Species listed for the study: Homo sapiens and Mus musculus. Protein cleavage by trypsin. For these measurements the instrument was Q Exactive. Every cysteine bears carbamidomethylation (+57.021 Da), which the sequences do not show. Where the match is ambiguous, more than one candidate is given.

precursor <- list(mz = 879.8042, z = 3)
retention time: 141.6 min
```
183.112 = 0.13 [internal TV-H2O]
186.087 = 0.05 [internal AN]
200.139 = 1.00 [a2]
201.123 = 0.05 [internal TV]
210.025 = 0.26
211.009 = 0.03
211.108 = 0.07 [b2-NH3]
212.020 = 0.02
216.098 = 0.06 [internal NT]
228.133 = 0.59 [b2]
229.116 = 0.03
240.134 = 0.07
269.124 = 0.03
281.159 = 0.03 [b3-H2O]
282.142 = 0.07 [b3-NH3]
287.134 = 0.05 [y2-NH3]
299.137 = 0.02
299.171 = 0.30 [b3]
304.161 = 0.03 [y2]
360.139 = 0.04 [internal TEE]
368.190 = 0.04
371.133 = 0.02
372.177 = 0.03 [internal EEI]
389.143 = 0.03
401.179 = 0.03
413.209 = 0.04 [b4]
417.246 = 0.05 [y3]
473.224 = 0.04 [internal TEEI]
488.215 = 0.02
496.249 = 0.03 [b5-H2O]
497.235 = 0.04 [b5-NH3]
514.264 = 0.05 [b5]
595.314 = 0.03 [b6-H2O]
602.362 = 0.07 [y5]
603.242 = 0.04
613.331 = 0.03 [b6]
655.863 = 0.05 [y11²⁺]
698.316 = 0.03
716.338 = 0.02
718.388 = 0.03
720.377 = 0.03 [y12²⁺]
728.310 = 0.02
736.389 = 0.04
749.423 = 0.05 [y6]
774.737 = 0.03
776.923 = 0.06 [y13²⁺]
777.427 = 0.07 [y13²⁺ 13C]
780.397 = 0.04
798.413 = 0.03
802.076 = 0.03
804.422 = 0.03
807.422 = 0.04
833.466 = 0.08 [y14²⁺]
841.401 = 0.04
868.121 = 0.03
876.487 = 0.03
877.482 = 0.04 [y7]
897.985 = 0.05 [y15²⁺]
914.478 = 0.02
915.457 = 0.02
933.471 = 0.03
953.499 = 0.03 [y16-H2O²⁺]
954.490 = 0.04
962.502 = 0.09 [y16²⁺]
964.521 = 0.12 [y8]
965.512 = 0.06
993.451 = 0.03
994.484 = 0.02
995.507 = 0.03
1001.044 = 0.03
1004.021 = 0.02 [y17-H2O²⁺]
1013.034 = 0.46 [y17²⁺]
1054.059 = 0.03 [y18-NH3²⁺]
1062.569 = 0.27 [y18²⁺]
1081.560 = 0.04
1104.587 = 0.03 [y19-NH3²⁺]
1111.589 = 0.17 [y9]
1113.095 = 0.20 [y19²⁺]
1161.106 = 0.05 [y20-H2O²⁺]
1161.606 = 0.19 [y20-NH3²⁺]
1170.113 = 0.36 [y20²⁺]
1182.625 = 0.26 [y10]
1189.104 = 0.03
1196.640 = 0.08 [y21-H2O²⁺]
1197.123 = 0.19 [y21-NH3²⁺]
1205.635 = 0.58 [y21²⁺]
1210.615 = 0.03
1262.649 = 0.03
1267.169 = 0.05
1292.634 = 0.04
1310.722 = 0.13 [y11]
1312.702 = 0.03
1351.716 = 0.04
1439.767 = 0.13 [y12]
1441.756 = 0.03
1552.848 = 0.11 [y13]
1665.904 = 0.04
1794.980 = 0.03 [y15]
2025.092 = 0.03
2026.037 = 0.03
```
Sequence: NLANTVTEEILEKAFSQFGKLER (confidence 99%)
Modifications: none; Monoisotopic mass: 2636.3810 Da; Matched intensity: 79%; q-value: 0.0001; Source protein: Heterogeneous nuclear ribonucleoprotein Q (SYNCRIP, O60506); Observed mass: 2636.391 Da; Order taken from the database: N1-L2, G19-K20, E22-R23